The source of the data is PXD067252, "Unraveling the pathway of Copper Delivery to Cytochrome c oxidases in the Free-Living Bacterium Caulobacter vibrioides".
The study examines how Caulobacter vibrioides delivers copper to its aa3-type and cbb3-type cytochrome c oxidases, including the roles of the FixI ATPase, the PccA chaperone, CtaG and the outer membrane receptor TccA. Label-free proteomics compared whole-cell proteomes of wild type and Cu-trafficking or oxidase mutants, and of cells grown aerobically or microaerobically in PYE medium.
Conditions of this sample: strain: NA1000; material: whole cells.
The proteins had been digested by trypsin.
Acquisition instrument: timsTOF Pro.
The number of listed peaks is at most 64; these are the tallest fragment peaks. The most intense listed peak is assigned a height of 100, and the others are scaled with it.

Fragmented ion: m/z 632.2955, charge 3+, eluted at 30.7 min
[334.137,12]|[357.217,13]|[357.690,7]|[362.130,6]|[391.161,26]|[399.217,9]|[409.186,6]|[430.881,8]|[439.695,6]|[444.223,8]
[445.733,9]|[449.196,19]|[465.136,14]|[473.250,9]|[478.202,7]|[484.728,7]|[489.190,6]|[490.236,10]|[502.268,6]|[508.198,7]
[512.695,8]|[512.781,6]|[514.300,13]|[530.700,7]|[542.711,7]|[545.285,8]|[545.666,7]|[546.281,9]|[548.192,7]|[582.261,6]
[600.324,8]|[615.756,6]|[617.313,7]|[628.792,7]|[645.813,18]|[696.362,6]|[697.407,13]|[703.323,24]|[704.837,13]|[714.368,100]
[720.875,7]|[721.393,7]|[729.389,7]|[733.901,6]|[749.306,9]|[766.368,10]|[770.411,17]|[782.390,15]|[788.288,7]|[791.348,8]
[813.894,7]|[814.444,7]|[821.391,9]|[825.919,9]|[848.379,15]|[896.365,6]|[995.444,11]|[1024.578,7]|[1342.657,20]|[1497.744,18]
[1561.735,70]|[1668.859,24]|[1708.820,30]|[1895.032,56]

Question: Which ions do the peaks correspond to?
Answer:
ion	m/z
y3	399.22
y4	546.28
y5	617.31
y6	714.37
y6^2+	357.69
y11^2+	645.81
y12^2+	703.32
y14	1561.74
y15	1708.82
b3	334.14
b4	391.16
b5	490.24
y6-H2O	696.36
y14-CH4SO	1497.74
b11-H2O^2+	582.26

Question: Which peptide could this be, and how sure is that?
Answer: DAFGVDSDM[Oxidation]KVPAFSHR, probability 0.99

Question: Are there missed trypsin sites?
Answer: 1, after K10.

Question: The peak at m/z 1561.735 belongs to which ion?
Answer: The ion y14 accounts for m/z 1561.735: the last 14 residues (GVDSDMKVPAFSHR), charge 1+.

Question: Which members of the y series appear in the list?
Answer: y3, y4, y5, y6, y11, y12, y14 and y15.

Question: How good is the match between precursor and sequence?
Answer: The error is -1.7 ppm relative to the theoretical m/z of 632.2966.